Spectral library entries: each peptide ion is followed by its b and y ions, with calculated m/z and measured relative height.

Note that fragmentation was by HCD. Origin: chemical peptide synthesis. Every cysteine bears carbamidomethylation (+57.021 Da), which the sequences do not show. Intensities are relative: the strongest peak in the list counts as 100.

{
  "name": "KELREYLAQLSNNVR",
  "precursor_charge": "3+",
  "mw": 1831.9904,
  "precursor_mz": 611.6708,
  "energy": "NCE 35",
  "ms2": {"175.119": [15, "y1+"], "274.187": [4, "y2+"], "295.156": [2, "y5++"], "328.690": [3, "b5++"], "351.698": [2, "y6++"], "388.230": [8, "y3+"], "410.222": [7, "b6++"], "466.764": [18, "b7++"], "502.273": [35, "y4+"], "527.330": [3, "b4+"], "566.311": [16, "b9++"], "589.305": [100, "y5+"], "622.854": [3, "b10++"], "656.373": [3, "b5+"], "666.370": [1, "b11++"], "702.389": [73, "y6+"], "731.892": [2, "y12++"], "780.412": [5, "b13++"], "788.434": [18, "y13++"], "819.436": [13, "b6+"], "830.448": [34, "y7+"], "852.955": [24, "y14++"], "901.485": [24, "y8+"], "932.520": [16, "b7+"], "1003.557": [25, "b8+"], "1014.569": [2, "y9+"], "1131.616": [12, "b9+"]}
}

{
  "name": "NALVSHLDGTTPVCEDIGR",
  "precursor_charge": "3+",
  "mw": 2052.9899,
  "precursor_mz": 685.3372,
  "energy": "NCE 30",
  "ms2": {"175.119": [4, "y1+"], "186.087": [23, "b2+"], "232.140": [6, "y2+"], "299.171": [27, "b3+"], "345.224": [24, "y3+"], "375.166": [9, "y6++"], "398.240": [6, "b4+"], "460.251": [13, "y4+"], "473.227": [82, "y8++"], "523.750": [13, "y9++"], "589.294": [19, "y5+"], "622.331": [4, "b6+"], "735.415": [9, "b7+"], "749.325": [90, "y6+"], "785.370": [2, "y14++"], "828.886": [5, "y15++"], "848.393": [25, "y7+"], "850.442": [10, "b8+"], "878.420": [10, "y16++"], "907.463": [10, "b9+"], "934.962": [14, "y17++"], "945.446": [100, "y8+"], "1008.511": [11, "b10+"], "1046.494": [6, "y9+"], "1109.559": [15, "b11+"], "1204.563": [3, "y11+"], "1305.680": [2, "b13+"], "1319.590": [5, "y12+"], "1432.674": [1, "y13+"]}
}

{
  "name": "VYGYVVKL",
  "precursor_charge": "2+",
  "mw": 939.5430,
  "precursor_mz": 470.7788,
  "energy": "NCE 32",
  "ms2": {"132.102": [16, "y1+"], "260.197": [67, "y2+"], "263.139": [25, "b2+"], "320.160": [100, "b3+"], "359.265": [33, "y3+"], "458.334": [12, "y4+"], "483.224": [22, "b4+"], "582.292": [9, "b5+"], "621.397": [7, "y5+"], "678.419": [53, "y6+"], "841.482": [30, "y7+"]}
}

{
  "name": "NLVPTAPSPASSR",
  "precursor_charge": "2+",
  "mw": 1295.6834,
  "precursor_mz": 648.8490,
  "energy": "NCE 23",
  "ms2": {"228.134": [25, "b2+"], "327.203": [49, "b3+"], "485.751": [48, "y10++"], "535.285": [12, "y11++"], "596.340": [3, "b6+"], "701.358": [12, "y7+"], "772.395": [2, "y8+"], "873.442": [2, "y9+"], "970.495": [100, "y10+"], "1069.564": [3, "y11+"]}
}

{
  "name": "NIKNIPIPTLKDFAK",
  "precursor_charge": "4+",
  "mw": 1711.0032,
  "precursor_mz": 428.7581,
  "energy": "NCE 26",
  "ms2": {"147.113": [4, "y1+"], "183.113": [1, "y3++"], "218.150": [1, "y2+"], "228.134": [6, "b2+"], "307.180": [6, "y8+++"], "340.708": [10, "b6++"], "356.229": [7, "b3+"], "365.218": [4, "y3+"], "377.225": [17, "y10+++"], "411.740": [3, "y7++"], "460.266": [100, "y8++"], "470.272": [26, "b4+"], "480.245": [2, "y4+"], "495.633": [4, "y13+++"], "516.808": [8, "y9++"], "565.334": [24, "y10++"], "583.356": [20, "b5+"], "608.340": [3, "y5+"], "721.424": [5, "y6+"], "822.472": [5, "y7+"], "919.525": [25, "y8+"]}
}

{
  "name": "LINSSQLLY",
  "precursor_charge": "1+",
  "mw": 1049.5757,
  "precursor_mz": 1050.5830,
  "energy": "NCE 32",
  "ms2": {"182.081": [7, "y1+"], "227.175": [100, "b2+"], "295.165": [9, "y2+"], "341.218": [80, "b3+"], "408.249": [2, "y3+"], "428.250": [44, "b4+"], "515.282": [23, "b5+"], "643.341": [98, "b6+"], "756.425": [46, "b7+"], "869.509": [2, "b8+"]}
}

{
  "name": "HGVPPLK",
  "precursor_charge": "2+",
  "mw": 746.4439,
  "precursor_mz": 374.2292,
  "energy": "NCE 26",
  "ms2": {"147.113": [85, "y1+"], "195.088": [29, "b2+"], "196.108": [22, "b4++"], "244.634": [25, "b5++"], "260.197": [13, "y2+"], "294.156": [83, "b3+"], "357.250": [10, "y3+"], "391.209": [100, "b4+"], "454.302": [69, "y4+"], "488.262": [7, "b5+"], "553.371": [8, "y5+"], "601.346": [32, "b6+"], "610.392": [38, "y6+"]}
}

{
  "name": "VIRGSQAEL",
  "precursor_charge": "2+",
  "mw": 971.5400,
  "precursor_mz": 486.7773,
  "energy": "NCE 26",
  "ms2": {"132.102": [37, "y1+"], "213.160": [3, "b2+"], "261.145": [8, "y2+"], "321.190": [9, "b6++"], "332.182": [3, "y3+"], "356.709": [19, "b7++"], "369.261": [6, "b3+"], "421.230": [25, "b8++"], "426.282": [1, "b4+"], "513.314": [5, "b5+"], "641.373": [41, "b6+"], "712.410": [100, "b7+"], "760.395": [10, "y7+"], "841.453": [89, "b8+"], "873.479": [2, "y8+"]}
}

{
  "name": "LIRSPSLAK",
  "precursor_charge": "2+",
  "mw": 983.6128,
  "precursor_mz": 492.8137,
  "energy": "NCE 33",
  "ms2": {"147.113": [100, "y1+"], "218.150": [54, "y2+"], "227.175": [6, "b2+"], "327.700": [9, "b6++"], "331.234": [4, "y3+"], "379.730": [3, "y7++"], "383.277": [11, "b3+"], "384.242": [3, "b7++"], "436.272": [3, "y8++"], "470.309": [7, "b4+"], "515.319": [3, "y5+"], "602.351": [6, "y6+"], "654.393": [63, "b6+"], "758.452": [10, "y7+"], "767.477": [80, "b7+"], "838.515": [83, "b8+"], "871.536": [6, "y8+"]}
}

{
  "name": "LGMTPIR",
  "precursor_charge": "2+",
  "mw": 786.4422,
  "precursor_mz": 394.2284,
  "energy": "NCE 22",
  "ms2": {"171.113": [19, "b2+"], "175.119": [3, "y1+"], "302.153": [6, "b3+"], "309.176": [8, "y5++"], "385.256": [37, "y3+"], "403.201": [6, "b4+"], "486.303": [43, "y4+"], "617.344": [43, "y5+"], "674.365": [100, "y6+"]}
}

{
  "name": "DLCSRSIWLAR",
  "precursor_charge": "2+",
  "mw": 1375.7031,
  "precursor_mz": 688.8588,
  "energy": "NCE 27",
  "ms2": {"175.119": [16, "y1+"], "246.156": [2, "y2+"], "359.240": [1, "y3+"], "389.149": [3, "b3+"], "494.788": [1, "y8++"], "509.742": [1, "b8++"], "545.319": [3, "y4+"], "566.284": [9, "b9++"], "574.803": [2, "y9++"], "631.345": [100, "y10++"], "632.282": [2, "b5+"], "719.314": [1, "b6+"], "745.436": [6, "y6+"], "832.398": [3, "b7+"], "1018.477": [4, "b8+"], "1131.562": [7, "b9+"], "1202.599": [12, "b10+"]}
}

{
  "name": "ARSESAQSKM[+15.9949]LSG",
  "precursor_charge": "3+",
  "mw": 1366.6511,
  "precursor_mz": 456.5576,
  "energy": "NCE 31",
  "ms2": {"163.071": [56, "y2+"], "228.146": [7, "b2+"], "266.130": [9, "b5++"], "301.648": [20, "b6++"], "315.178": [4, "b3+"], "365.678": [8, "b7++"], "409.194": [3, "b8++"], "423.191": [5, "y4+"], "444.220": [42, "b4+"], "473.241": [9, "b9++"], "531.252": [100, "b5+"], "546.759": [34, "b10++"], "551.286": [13, "y5+"], "602.289": [93, "b6+"], "603.301": [53, "b11++"], "638.318": [45, "y6+"], "730.348": [28, "b7+"], "766.376": [10, "y7+"], "817.380": [14, "b8+"], "945.475": [47, "b9+"]}
}

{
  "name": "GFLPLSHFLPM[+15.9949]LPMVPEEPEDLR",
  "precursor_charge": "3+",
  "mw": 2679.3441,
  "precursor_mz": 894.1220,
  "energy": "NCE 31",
  "ms2": {"175.119": [4, "y1+"], "205.097": [5, "b2+"], "288.203": [37, "y2+"], "318.181": [2, "b3+"], "403.230": [3, "y3+"], "415.234": [1, "b4+"], "492.735": [10, "y8++"], "542.269": [2, "y9++"], "555.311": [4, "b10++"], "615.350": [1, "b6+"], "628.828": [3, "b11++"], "629.325": [24, "y5+"], "685.370": [3, "b12++"], "733.897": [1, "b13++"], "752.409": [4, "b7+"], "758.368": [11, "y6+"], "887.411": [6, "y7+"], "899.477": [13, "b8+"], "984.463": [100, "y8+"], "1012.561": [29, "b9+"], "1083.532": [13, "y9+"], "1109.614": [2, "b10+"], "1214.572": [3, "y10+"], "1256.650": [3, "b11+"], "1311.625": [11, "y11+"], "1369.734": [3, "b12+"], "1668.797": [1, "y14+"]}
}